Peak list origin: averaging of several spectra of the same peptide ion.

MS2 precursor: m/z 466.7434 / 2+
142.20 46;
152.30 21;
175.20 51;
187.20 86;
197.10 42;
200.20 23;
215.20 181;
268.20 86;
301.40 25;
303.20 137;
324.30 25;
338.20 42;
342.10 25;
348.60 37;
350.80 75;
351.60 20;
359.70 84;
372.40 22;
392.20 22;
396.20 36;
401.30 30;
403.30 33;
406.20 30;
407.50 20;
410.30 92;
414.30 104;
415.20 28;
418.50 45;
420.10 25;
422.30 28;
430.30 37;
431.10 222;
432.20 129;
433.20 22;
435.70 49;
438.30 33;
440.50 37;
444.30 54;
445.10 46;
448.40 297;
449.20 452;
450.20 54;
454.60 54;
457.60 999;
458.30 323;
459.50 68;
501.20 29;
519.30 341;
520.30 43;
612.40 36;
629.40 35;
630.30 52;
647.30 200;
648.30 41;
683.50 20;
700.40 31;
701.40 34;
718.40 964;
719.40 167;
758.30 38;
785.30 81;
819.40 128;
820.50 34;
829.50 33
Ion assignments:
y1 +R: 175.20
y2 +Q: 303.20
y3 +E: 432.20
y4 +S: 519.30
y5 +Q: 647.30
y6 +A: 718.40
y6 2+: 359.70
y7 +T: 819.40
y7 2+: 410.30
b2 +IT: 215.20
b4 +AQ: 414.30
b7 +SEQ: 758.30
y5-H2O: 629.40
y6-H2O: 700.40
y6-NH3: 701.40
b2-H2O: 197.10
b3-H2O: 268.20
b4-H2O: 396.20
b6-H2O: 612.40
a2: 187.20
prec-H2O 2+: 457.60
y3 13C: 433.20
y4 13C: 520.30
y5 13C: 648.30
y6 13C: 719.40
y7 13C: 820.50
Putative peptide: ITAQSEQR
Confidence in the match: near certain, 99%
Formula: C37H65N13O15; Explained intensity: 62%; Organism: Schizosaccharomyces pombe

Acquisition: The sample analysed here came from Schizosaccharomyces pombe. Fragmentation was done with CID. Expect fragment mass errors of up to 0.5 m/z.